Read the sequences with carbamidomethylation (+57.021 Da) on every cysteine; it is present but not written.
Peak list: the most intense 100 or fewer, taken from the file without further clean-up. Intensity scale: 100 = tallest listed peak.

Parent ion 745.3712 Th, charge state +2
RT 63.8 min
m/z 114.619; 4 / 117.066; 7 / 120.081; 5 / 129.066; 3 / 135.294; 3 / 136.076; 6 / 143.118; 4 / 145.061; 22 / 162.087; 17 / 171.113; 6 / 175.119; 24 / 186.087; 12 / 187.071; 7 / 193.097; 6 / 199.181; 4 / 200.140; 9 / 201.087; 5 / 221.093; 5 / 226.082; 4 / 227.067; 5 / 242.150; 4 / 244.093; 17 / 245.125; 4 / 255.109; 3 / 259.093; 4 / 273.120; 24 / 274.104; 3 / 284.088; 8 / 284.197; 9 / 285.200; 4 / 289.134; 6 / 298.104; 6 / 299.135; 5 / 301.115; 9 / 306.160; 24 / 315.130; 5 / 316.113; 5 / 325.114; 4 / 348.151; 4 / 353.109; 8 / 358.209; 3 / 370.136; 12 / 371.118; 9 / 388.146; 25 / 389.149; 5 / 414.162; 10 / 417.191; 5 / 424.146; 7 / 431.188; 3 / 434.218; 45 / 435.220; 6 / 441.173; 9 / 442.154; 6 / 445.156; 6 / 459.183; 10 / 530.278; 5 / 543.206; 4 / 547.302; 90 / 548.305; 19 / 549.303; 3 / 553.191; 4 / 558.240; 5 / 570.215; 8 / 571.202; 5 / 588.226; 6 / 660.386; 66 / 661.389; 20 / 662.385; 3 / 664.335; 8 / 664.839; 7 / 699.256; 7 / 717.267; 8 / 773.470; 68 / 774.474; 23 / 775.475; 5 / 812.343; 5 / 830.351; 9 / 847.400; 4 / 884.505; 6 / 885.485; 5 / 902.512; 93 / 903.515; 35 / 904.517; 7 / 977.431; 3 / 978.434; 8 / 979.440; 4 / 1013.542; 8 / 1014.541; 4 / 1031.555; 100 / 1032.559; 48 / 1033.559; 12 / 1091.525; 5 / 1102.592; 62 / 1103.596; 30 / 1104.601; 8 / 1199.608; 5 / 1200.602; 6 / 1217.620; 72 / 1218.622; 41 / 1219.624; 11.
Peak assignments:
- 1031.555: y8
- 902.512: y7
- 547.302: y4
- 1217.620: y10
- 773.470: y6
- 660.386: y5
- 1102.592: y9
- 1032.559: y8 13C
- 434.218: y3
- 1218.622: y10 13C
- 903.515: y7 13C
- 1103.596: y9 13C
- 388.146: b4
- 306.160: y2
- 175.119: y1
- 273.120: b3
- 774.474: y6 13C
- 145.061: b2
- 661.389: y5 13C
- 548.305: y4 13C
- 244.093: int. QD
- 370.136: b4-H2O
- 186.087: int. GQ
- 1033.559: y8 13C2
- 1219.624: y10 13C2
- 459.183: b5
- 301.115: int. GQD
- 371.118: b4-NH3
- 830.351: b8
- 441.173: b5-H2O
- 1013.542: y8-H2O
- 1104.601: y9 13C2
- 664.335: y11-H2O^2
- 717.267: b7
- 570.215: b6-H2O
- 904.517: y7 13C2
- 187.071: int. DA
- 117.066: a2
- 664.839: y11-H2O^2 13C
- 699.256: b7-H2O
- 1200.602: y10-NH3
- 435.220: y3 13C
- 588.226: b6
- 445.156: int. DAEE
- 442.154: b5-NH3
- 884.505: y7-H2O
- 298.104: int. DAE-H2O
- 289.134: y2-NH3
- 316.113: int. DAE
- 1199.608: y10-H2O
- 530.278: y4-NH3
- 201.087: int. AE
- 417.191: y3-NH3
- 885.485: y7-NH3
- 571.202: b6-NH3
- 775.475: y6 13C2
- 389.149: b4 13C
- 812.343: b8-H2O
- 315.130: int. QDA
- 245.125: a3
- 1014.541: y8-H2O 13C
- 259.093: int. EE
- 242.150: int. LQ
- 431.188: a5
- 255.109: b3-H2O
- 549.303: y4 13C2
Interpretation: SGQDAEELILQMR
Confidence: 99%
PTMs: none
Calculated mass: 1488.7242 Da
Mass error: +2.4 ppm
Intensity explained: 87%
From protein: Serine--tRNA ligase (serS, A0A857DFW0)
Residues: 64-76
Species: Dehalobacter restrictus
Measured neutral mass: 1488.728 Da

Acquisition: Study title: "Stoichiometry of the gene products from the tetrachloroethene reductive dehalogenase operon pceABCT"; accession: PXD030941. The material is from Dehalobacter restrictus. Enzyme used for proteolysis: trypsin. Mass spectrometer Orbitrap Exploris 480, fragmentation HCD.